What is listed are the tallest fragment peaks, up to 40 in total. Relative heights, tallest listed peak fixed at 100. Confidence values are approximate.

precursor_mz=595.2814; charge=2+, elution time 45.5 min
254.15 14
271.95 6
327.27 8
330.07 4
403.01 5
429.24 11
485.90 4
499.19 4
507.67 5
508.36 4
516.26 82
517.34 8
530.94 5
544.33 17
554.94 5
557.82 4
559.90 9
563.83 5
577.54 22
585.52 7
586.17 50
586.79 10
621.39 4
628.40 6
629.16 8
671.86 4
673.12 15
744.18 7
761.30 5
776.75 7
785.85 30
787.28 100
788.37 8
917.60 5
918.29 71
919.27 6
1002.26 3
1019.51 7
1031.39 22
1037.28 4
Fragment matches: 429.24 (y3 +FEK(+6)), 544.33 (y4 +D), 673.12 (y5 +E), 787.28 (y6 +N), 918.29 (y7 +M), 1031.39 (y8 +L), 516.26 (y8^2), 559.90 (y9^2 +S), 271.95 (b3 +ASL), 403.01 (b4 +M), 761.30 (b7 +NED), 1037.28 (b9 +FE), 254.15 (b3-H2O), 499.19 (b5-H2O), 629.16 (b6-NH3), 744.18 (b7-NH3), 1019.51 (b9-H2O), 586.17 (precursor-H2O^2), 788.37 (y6 iso1), 919.27 (y7 iso1)
Peptide call: ASLMNEDFEK(+6)
Probability correct: 99%
Modifications: a heavy SILAC label on K10
Molecular formula: C44[13C]6H78N12O19S
Theoretical neutral mass: 1188.5428 Da
Precursor error: +4.6 ppm
Bond coverage: 8 of 9
Protein: Protein kinase C and casein kinase substrate in neurons protein 2 (Pacsin2, Q9WVE8)
Residues: 102-111
Taxon: Mus musculus
Neutral mass: 1188.548 Da

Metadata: Sample organism: Mus musculus. Experimental condition: strain: TtT/GF; material: cultured cells; silac mix: vehicle (light) and SB431542 TGFβ receptor I inhibitor (heavy); fraction: fraction 2. Proteolysis was carried out with trypsin. Analysis was carried out on LTQ Orbitrap. The fragment scans are low resolution (about ±0.5 m/z).